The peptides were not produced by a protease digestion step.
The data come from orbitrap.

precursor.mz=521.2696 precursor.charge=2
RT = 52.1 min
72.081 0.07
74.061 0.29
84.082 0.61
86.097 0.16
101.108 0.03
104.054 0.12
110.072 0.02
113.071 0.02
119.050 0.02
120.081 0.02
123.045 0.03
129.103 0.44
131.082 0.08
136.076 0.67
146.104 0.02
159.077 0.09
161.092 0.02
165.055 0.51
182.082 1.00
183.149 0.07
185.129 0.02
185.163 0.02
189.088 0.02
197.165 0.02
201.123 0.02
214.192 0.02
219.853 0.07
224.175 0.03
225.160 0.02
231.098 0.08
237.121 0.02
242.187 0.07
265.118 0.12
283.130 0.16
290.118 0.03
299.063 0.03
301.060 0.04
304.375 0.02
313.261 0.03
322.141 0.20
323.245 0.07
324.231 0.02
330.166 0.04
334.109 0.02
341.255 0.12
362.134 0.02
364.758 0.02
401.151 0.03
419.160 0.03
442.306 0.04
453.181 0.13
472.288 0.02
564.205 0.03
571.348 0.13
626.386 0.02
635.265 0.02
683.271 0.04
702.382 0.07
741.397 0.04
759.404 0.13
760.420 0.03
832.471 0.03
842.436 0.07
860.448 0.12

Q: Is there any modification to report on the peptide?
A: None.

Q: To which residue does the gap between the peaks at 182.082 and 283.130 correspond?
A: A residue mass of 101.048, that of threonine (T), matches the observed gap of 101.048.

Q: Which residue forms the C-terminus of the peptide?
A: Tyrosine, Y.

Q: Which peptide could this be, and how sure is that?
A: KLVTEMGTY
How sure: 99%

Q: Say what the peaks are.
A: 72.081 is immonium V | 74.061 is immonium T | 84.082 is immonium K-NH3 | 86.097 is immonium L/I | 101.108 is a1 | 104.054 is immonium M | 131.082 is internal GT-CO | 136.076 is immonium Y | 159.077 is internal GT | 182.082 is y1 | 201.123 is internal VT | 214.192 is a2 | 224.175 is b2-H2O | 225.160 is b2-NH3 | 231.098 is internal TE | 242.187 is b2 | 265.118 is y2-H2O | 283.130 is y2 | 290.118 is internal MGT | 313.261 is a3 | 322.141 is y3-H2O | 323.245 is b3-H2O | 324.231 is b3-NH3 | 330.166 is internal VTE | 341.255 is b3 | 419.160 is internal TEMG | 442.306 is b4 | 453.181 is y4-H2O | 571.348 is b5 | 683.271 is y6-H2O | 702.382 is b6 | 741.397 is b7-H2O | 759.404 is b7 | 842.436 is b8-H2O | 860.448 is b8

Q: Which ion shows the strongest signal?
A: m/z 182.082 corresponds to y1, i.e. the last residue (Y), charge 1+.

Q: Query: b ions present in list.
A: b2, b3, b4, b5, b6, b7 and b8.

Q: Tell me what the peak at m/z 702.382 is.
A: At m/z 702.382 the ion is b6, which denotes the first 6 residues (KLVTEM), charge 1+.